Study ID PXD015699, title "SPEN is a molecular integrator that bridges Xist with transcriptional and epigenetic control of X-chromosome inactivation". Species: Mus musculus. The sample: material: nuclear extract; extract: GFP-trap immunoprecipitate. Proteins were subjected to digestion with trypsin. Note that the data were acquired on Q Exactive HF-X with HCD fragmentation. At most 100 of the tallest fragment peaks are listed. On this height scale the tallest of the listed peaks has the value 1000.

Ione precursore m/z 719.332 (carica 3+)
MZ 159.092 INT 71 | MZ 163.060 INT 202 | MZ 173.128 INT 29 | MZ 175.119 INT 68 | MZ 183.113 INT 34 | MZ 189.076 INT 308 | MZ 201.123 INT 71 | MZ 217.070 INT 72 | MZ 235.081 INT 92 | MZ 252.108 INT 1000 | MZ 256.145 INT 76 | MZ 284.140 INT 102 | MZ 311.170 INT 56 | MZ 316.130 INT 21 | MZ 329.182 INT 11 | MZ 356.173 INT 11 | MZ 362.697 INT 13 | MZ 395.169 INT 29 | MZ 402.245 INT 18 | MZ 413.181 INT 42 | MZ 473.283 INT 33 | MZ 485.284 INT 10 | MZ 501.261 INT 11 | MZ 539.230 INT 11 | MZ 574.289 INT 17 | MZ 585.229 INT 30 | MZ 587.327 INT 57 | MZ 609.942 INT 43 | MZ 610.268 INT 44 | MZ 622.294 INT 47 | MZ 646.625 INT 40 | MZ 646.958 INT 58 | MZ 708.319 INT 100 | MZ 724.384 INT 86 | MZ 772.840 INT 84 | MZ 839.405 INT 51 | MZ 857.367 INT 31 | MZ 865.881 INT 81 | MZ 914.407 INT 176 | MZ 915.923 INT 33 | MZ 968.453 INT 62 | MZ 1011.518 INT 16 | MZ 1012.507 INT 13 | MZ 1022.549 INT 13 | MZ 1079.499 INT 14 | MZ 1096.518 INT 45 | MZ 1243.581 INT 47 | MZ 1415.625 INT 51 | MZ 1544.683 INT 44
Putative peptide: LSQPWEGDFQEDHNANLR
Confidence in the match: very high, 99%
PTMs: none
Matched intensity: 41%
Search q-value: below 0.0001
Observed mass: 2154.974 Da
Fragment assignments:
y15 2+	914.407
y12 2+	708.319
y6	724.384
y13 2+	772.840
y14 2+	865.881
b2	201.123
immonium W	159.092
y1	175.119
y8	968.453
y5	587.327
b3-H2O	311.170
y12	1415.625
y7	839.405
y10	1243.581
y10 2+	622.294
y9	1096.518
y13	1544.683
y15 3+	609.942
int. PWE	413.181
b2-H2O	183.113
y4	473.283
y14-NH3 2+	857.367
int. PWEGD	585.229
int. PWE-H2O	395.169
a2	173.128
y3	402.245
y6 2+	362.697
b3	329.182